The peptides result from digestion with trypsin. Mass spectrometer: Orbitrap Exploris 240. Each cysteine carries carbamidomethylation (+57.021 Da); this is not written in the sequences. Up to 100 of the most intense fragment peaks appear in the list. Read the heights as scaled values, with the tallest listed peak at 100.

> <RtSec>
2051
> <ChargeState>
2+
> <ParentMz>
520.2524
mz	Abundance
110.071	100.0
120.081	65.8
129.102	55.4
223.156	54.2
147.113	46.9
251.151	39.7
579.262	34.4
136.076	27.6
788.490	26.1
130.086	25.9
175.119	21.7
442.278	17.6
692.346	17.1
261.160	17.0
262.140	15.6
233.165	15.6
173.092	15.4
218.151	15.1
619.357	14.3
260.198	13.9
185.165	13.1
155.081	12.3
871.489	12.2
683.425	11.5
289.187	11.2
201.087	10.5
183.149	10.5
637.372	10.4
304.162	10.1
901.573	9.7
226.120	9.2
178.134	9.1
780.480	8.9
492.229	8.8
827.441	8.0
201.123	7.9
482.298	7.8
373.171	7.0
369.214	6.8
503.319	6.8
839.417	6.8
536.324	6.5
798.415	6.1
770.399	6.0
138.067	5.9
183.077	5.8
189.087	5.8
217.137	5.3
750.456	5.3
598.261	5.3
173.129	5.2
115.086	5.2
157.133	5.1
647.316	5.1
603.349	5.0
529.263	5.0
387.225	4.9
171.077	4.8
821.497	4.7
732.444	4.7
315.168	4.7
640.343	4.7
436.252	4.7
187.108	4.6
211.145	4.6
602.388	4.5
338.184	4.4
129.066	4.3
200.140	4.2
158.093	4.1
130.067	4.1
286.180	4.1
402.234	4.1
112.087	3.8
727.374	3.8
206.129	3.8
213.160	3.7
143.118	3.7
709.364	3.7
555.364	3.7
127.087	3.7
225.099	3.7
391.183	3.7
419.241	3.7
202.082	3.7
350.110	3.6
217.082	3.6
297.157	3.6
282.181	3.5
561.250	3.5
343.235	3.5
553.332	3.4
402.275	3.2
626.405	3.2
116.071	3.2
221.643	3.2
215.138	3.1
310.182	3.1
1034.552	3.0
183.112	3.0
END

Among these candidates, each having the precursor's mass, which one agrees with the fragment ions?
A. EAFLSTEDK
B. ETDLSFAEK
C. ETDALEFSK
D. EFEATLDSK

A, EAFLSTEDK.

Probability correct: 99%
Peaks accounted for: 120.081 immonium F; 129.102 y1-H2O; 130.086 y1-NH3; 147.113 y1; 173.092 a2; 183.077 b2-H2O; 201.087 b2; 262.140 y2; 373.171 y3-H2O; 391.183 y3; 492.229 y4; 561.250 y5-H2O; 579.262 y5; 692.346 y6; 839.417 y7
Probably co-isolated: HLSVVTLAAK [z=2] - 218.151 y2; 251.151 b2; 289.187 y3; 338.184 b3; 402.275 y4; 503.319 y5; 536.324 b5; 602.388 y6; 637.372 b6; 750.456 b7; 788.490 y8; 901.573 y9